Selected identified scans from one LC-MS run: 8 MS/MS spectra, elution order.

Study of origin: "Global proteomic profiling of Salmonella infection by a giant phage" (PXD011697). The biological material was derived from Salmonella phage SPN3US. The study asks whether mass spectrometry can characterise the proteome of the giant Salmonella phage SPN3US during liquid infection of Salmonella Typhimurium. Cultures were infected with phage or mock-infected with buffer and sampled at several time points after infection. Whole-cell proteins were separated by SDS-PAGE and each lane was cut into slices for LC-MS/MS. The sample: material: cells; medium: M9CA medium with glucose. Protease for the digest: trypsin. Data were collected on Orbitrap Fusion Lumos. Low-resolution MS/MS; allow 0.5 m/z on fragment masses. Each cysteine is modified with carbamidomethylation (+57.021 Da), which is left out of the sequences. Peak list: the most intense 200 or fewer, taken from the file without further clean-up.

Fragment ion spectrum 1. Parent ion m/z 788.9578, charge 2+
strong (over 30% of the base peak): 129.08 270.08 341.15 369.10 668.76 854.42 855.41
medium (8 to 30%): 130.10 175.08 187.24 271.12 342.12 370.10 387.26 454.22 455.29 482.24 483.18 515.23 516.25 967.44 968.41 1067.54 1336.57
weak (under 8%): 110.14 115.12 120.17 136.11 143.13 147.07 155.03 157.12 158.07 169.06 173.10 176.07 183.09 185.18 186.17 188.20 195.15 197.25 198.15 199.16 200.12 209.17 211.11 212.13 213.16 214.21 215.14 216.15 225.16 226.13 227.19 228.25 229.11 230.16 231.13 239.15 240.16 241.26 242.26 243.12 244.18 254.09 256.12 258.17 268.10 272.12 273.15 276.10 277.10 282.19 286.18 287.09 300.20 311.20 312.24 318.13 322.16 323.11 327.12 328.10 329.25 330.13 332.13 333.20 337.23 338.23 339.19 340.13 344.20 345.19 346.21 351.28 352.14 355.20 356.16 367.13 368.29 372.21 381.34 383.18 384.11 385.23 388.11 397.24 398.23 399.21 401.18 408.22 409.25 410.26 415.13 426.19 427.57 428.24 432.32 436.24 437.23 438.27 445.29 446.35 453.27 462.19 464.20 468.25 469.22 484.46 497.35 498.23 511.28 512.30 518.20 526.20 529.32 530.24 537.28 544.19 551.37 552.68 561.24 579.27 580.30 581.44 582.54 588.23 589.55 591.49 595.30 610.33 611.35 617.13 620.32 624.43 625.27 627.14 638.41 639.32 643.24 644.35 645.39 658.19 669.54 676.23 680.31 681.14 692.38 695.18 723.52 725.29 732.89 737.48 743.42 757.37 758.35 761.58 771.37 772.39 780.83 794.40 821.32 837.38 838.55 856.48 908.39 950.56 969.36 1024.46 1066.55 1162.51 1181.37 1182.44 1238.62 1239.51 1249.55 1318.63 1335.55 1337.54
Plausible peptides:
- LKPGDVLPIEKPDR	almost certain
PTMs: none
Chemical formula: C71H121N19O21
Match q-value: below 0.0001
Annotated peaks: y1 (175.08) | b2-NH3 (225.16) | b2 (242.26) | a3 (311.20) | b3 (339.19) | a4 (368.29) | y3-H2O (369.10) | y3 (387.26) | y3 13C (388.11) | b5 (511.28) | y4 (515.23) | b6 (610.33) | y5 (644.35) | y12++ (668.76) | y6 (757.37) | y7-NH3 (837.38) | y7 (854.42) | y8 (967.44) | y9 (1066.55)

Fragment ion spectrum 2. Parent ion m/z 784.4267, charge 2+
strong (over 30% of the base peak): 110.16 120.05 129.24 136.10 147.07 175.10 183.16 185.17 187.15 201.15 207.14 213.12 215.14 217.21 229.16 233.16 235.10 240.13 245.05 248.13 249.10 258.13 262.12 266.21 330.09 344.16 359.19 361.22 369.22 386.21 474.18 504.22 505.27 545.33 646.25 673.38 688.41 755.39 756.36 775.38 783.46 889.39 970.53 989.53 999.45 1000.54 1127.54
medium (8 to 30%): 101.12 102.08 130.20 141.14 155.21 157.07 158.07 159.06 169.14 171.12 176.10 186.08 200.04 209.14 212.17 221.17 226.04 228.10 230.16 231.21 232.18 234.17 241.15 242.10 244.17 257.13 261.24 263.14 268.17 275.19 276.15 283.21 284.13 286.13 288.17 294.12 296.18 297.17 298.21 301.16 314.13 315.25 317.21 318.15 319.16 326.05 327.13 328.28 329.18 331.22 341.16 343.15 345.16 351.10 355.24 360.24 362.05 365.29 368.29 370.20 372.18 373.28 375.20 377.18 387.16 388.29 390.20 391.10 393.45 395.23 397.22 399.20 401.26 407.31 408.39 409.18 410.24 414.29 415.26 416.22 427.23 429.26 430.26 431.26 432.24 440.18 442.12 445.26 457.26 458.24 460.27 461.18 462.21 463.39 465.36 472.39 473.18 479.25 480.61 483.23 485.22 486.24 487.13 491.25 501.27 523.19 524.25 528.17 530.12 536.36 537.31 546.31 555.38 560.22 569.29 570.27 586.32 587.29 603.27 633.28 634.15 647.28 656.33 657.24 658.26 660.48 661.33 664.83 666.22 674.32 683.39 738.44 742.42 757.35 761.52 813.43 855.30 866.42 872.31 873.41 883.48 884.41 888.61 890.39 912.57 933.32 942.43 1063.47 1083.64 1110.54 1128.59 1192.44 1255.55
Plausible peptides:
- IAQGDLSQPIEALGR	highly likely
PTMs: none
Chemical formula: C67H114N20O23
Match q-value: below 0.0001
Annotated peaks: a2 or y1-H2O (157.07) | y1 (175.10) | b2 (185.17) | y2 (232.18) | b3-NH3 (296.18) | y4 (416.22) | a5 (457.26) | b5 (485.22) | y5 (545.33) | y5 13C (546.31) | a6 (570.27) | y6 (658.26) | y7 (755.39) | y7 13C (756.36) | p-H2O++ (775.38) | b8 (813.43) | y8 (883.48) | y9 (970.53) | y10 (1083.64) | y12 (1255.55)

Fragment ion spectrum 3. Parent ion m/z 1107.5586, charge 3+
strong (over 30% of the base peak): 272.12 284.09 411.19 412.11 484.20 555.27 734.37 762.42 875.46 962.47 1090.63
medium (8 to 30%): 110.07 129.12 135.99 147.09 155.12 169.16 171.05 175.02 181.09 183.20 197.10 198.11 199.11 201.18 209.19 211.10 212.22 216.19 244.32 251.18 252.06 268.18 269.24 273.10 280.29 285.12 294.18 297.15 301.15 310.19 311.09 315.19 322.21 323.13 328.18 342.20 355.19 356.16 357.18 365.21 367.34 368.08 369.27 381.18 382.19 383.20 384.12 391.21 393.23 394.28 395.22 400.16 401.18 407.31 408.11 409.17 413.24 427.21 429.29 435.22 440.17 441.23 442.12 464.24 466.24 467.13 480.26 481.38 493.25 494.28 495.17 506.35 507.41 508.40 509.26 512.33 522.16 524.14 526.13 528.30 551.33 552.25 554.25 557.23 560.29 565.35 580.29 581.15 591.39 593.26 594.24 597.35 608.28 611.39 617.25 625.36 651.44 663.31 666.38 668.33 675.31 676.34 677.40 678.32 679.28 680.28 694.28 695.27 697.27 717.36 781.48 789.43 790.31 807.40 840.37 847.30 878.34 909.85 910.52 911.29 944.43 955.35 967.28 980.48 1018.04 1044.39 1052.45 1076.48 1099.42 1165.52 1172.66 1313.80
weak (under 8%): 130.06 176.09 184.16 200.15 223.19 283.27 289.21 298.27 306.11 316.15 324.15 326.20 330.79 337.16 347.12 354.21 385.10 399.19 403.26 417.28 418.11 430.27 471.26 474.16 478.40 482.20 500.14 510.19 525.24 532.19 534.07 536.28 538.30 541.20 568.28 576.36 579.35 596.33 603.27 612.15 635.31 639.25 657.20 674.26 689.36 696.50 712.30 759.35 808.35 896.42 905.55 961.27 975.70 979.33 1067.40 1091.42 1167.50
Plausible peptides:
- QSVNPVAPGEPIVTLPGNTTTYEDKTTEAYK	highly likely
PTMs: none
Chemical formula: C146H230N36O52
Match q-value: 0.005
Protein match: Putative virion structural protein 19 (SPN3US_0153, G5DEP6)
Residues: 28-58
Annotated peaks: imm. Y (135.99) | y1 (147.09) | b2-H2O (198.11) | b2 (216.19) | y2 (310.19) | b3 (315.19) | y3 (381.18) | b4-H2O (411.19) | b4-NH3 (412.11) | b4 (429.29) | b4 13C (430.27) | y5 (611.39) | b6 (625.36) | y6 (712.30) | y7 (840.37) | y8 (955.35) | b10-NH3 (962.47) | b11 (1076.48)

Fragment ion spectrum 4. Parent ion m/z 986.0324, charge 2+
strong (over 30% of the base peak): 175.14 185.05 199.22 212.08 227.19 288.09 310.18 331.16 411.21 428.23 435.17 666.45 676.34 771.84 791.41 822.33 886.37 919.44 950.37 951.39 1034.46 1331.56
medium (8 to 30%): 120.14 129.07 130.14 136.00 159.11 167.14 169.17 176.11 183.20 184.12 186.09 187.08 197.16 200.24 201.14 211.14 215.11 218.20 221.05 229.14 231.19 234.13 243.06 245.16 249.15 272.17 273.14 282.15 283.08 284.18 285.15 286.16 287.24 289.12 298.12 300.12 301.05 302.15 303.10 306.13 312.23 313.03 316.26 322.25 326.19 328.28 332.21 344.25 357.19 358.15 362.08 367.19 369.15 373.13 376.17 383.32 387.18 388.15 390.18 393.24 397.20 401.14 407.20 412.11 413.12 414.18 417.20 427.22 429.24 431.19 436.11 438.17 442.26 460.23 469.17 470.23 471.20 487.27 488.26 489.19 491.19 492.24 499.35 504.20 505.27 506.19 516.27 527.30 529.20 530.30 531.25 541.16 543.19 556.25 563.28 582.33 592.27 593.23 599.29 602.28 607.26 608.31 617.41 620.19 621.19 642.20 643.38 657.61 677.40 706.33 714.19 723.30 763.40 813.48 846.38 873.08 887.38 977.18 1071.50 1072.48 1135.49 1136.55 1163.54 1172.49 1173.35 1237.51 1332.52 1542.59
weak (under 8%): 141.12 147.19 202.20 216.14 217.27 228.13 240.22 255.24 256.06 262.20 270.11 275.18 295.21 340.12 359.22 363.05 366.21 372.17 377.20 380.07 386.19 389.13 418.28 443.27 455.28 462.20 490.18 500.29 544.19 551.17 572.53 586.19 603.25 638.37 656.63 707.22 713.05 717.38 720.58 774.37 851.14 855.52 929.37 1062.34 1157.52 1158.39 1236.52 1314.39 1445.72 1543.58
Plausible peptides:
- LLTTPNPAEDKDLQLFR	almost certain
PTMs: none
Chemical formula: C88H143N23O28
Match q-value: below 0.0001
Annotated peaks: imm. F (120.14) | y1 (175.14) | a2 (199.22) | b2 (227.19) | a3 (300.12) | b3-H2O (310.18) | y2 (322.25) | b3 (328.28) | a4 (401.14) | b4-H2O (411.21) | b4-H2O 13C (412.11) | y3-H2O (417.20) | y3 (435.17) | y3 13C (436.11) | y4 (563.28) | y11++ (666.45) | y5 (676.34) | y5 13C (677.40) | y13++ (771.84) | y6-NH3 (774.37) | y6 (791.41) | y14++ (822.33) | y15++ (873.08) | y7 (919.44) | p-H2O++ (977.18) | y8 (1034.46) | y9 (1163.54) | y11 (1331.56) | y11 13C (1332.52) | y12 (1445.72) | y13 (1542.59) | y13 13C (1543.58)

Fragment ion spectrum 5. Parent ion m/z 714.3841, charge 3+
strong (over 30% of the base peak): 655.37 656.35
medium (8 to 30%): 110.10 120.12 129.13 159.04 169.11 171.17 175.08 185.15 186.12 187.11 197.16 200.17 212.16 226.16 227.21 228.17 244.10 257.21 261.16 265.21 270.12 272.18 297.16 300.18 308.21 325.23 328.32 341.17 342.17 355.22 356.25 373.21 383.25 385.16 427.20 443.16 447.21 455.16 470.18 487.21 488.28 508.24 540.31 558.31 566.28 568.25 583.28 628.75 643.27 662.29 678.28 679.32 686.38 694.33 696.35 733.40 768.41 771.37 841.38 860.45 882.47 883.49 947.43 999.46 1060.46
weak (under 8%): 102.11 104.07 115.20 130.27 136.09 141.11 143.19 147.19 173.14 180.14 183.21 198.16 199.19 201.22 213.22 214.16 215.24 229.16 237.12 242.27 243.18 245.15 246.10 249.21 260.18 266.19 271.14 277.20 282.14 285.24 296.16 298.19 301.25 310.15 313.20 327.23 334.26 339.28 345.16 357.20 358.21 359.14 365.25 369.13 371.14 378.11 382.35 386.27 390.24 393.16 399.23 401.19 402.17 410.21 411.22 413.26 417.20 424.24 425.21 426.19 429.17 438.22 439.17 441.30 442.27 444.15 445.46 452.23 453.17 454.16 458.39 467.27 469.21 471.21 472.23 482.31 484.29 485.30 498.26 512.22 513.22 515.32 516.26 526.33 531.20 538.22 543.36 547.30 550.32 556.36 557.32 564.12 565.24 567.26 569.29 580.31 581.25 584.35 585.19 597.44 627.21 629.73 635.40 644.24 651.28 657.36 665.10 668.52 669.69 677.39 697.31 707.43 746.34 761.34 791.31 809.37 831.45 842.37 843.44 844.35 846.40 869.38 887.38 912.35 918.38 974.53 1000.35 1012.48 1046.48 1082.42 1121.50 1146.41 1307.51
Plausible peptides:
- VAGQNLIFEGTENLPAQIAR	almost certain
PTMs: none
Chemical formula: C94H153N27O30
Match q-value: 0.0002
Annotated peaks: imm. F (120.12) | b2 (171.17) | y1 (175.08) | a3 (200.17) | y4++ (244.10) | y2 (246.10) | y6++ (328.32) | y3-H2O (341.17) | y3-NH3 (342.17) | b4 (356.25) | y3 (359.14) | b5-H2O (452.23) | b5 (470.18) | y4 (487.21) | y5-H2O (540.31) | y5 (558.31) | b6-NH3 or b11++ (566.28) | b6 (583.28) | b6 13C (584.35) | y6 (655.37) | y6 13C (656.35) | b13-H2O++ or b7-H2O (678.28) | b7-NH3 (679.32) | b7 (696.35) | b7 13C (697.31) | y7 (768.41) | y8 (882.47) | y8 13C (883.49)

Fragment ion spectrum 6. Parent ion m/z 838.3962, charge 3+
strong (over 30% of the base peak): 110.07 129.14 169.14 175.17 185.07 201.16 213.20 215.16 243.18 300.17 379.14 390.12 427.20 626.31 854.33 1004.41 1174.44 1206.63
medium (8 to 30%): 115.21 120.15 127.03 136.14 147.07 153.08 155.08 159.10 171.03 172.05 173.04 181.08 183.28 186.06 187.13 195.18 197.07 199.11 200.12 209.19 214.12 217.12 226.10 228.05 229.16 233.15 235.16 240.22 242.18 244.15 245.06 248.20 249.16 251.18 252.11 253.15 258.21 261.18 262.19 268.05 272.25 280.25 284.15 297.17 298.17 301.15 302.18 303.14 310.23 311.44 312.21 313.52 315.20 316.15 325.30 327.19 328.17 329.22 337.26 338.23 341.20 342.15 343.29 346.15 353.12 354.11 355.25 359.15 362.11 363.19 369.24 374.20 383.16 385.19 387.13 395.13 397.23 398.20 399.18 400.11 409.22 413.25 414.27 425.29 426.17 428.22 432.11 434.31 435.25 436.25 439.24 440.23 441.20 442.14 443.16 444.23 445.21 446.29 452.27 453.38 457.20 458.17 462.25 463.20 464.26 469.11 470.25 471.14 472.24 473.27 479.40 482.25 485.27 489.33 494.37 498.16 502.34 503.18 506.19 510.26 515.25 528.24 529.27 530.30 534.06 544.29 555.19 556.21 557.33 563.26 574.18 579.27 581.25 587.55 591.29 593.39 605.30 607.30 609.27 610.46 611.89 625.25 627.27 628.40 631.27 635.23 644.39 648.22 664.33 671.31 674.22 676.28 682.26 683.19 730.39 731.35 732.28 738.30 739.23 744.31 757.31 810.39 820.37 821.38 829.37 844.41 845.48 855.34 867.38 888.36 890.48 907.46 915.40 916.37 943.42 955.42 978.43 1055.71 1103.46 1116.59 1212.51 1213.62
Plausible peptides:
- LTIPFECAAPDVDETPMPGEAPR	almost certain
PTMs: only the fixed ones
Chemical formula: C109H169N27O37S2
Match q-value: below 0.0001
Annotated peaks: imm. F (120.15) | y1 (175.17) | b2 (215.16) | y2 (272.25) | a3 (300.17) | b3 (328.17) | y3 (343.29) | y7++ (379.14) | b4 (425.29) | y5 (529.27) | y6 (626.31) | y6 13C (627.27) | y7 (757.31) | y8 (854.33) | y8 13C (855.34) | y9 (955.42)

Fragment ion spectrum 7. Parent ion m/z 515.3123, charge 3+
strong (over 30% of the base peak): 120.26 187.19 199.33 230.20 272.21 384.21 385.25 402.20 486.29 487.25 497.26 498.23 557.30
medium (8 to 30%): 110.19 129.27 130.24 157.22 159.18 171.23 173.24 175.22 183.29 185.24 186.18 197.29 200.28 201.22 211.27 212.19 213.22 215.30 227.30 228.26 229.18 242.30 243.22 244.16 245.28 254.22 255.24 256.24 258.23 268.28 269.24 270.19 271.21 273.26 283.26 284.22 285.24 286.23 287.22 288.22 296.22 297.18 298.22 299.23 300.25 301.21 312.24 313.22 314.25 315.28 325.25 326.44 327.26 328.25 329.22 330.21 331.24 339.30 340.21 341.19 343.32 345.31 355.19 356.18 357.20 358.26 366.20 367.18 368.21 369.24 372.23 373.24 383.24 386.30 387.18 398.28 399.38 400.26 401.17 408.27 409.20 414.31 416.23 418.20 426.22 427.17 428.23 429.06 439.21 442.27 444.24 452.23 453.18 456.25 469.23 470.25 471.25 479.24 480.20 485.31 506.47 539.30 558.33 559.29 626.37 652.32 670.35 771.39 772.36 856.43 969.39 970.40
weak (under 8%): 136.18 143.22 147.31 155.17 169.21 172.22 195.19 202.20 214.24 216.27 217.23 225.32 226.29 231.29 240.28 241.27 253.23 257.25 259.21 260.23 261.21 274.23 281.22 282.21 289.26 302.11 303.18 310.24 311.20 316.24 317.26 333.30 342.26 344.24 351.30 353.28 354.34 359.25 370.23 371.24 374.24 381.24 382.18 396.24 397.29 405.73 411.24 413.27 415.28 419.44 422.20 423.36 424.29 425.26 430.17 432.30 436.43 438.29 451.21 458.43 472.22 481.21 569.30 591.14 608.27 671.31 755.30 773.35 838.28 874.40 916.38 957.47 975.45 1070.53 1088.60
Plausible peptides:
- LLTQLGFTLATLPR	almost certain
PTMs: none
Chemical formula: C72H122N18O19
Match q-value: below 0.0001
Annotated peaks: imm. F (120.26) | y2 (272.21) | b3-H2O (310.24) | y3 (385.25) | b4-NH3 (439.21) | b4 (456.25) | y4-NH3 (469.23) | y4 (486.29) | y5-H2O (539.30) | y5 (557.30) | y5 13C (558.33) | b5 (569.30) | b6 (626.37) | y6 (670.35) | y6 13C (671.31) | y7 (771.39) | b8 (874.40) | y10 (1088.60)

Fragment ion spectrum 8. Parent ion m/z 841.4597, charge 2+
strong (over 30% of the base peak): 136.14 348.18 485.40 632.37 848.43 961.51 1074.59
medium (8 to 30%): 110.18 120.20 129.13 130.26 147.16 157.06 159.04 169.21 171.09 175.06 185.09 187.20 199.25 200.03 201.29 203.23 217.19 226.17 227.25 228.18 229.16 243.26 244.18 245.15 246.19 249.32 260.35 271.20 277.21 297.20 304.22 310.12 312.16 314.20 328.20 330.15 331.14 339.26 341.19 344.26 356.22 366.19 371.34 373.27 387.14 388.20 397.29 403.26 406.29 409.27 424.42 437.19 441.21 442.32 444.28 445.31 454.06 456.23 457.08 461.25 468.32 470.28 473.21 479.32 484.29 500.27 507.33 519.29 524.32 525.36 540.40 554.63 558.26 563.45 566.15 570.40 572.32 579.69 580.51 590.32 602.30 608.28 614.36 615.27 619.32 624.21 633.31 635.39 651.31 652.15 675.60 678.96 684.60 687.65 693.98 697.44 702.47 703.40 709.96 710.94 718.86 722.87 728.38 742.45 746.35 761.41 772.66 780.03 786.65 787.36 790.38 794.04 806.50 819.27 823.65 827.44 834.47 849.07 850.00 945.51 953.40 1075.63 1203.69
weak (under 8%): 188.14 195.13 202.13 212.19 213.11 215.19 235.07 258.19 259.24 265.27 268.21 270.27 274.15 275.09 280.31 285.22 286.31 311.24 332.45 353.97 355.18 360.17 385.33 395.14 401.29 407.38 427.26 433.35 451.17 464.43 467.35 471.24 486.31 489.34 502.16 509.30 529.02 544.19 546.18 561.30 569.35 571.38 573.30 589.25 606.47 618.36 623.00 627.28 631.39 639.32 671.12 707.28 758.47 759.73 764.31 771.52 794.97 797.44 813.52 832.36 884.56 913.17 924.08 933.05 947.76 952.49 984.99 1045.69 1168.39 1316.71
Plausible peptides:
- TTYLELLSEFPGALK	almost certain
PTMs: none
Chemical formula: C79H124N16O24
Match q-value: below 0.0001
Annotated peaks: imm. F (120.20) | y1-H2O (129.13) | imm. Y (136.14) | y1 (147.16) | a2 (175.06) | b2-H2O (185.09) | b2 (203.23) | y2 (260.35) | y3-NH3 (314.20) | b3-H2O (348.18) | b3 (366.19) | y4 (388.20) | a4 (451.17) | b4-H2O (461.25) | y5-H2O (467.35) | y5-NH3 (468.32) | b4 (479.32) | y5 (485.40) | y5 13C (486.31) | b5-H2O (590.32) | b5 (608.28) | y6-H2O (614.36) | y6 (632.37) | y6 13C (633.31) | b6-H2O (703.40) | y7 (761.41) | b7 (834.47) | y8 (848.43) | y9 (961.51) | y10 (1074.59) | y10 13C (1075.63) | y11 (1203.69) | y12 (1316.71)